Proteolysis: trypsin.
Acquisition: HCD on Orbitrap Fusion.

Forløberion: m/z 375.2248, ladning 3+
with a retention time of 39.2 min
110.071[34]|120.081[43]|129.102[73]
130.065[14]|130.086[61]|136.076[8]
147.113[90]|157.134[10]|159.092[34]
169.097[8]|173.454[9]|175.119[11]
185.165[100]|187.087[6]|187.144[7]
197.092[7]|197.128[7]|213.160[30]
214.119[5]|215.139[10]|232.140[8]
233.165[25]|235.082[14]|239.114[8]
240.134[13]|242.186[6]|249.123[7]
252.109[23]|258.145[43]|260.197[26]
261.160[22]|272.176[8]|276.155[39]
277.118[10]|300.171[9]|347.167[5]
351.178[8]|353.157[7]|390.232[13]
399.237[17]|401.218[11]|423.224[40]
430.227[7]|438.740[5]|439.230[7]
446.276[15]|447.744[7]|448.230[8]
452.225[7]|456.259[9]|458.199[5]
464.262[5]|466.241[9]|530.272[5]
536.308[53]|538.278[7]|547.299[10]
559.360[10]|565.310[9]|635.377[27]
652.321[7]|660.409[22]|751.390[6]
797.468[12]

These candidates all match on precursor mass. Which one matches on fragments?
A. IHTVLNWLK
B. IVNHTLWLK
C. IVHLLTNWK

Select B (IVNHTLWLK).

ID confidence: 99%
Peak annotations:
y(1) +K	147.113
y(2) +L	260.197
y(3) +W	446.276
y(4) +L	559.360
y(5) +T	660.409
y(6) +H	797.468
y(6)^2+	399.237
y(7)^2+ +N	456.259
b(2) +IV	213.160
b(4) +NH	464.262
b(5) +T	565.310
y(1)-H2O	129.102
y(1)-NH3	130.086
y(2)-H2O	242.186
y(6)-H2O^2+	390.232
y(7)-NH3^2+	447.744
b(5)-H2O	547.299
a(2)	185.165
int. TL-CO	187.144
int. TL-H2O	197.128
int. VN	214.119
int. TL	215.139
int. HT	239.114
int. NH	252.109
int. LW-CO	272.176
int. LW	300.171
int. VNH	351.178
int. NHT	353.157
int. TLW	401.218
int. VNHT	452.225
int. NHTL	466.241
int. HTLW	538.278
imm(H)	110.071
imm(W)	159.092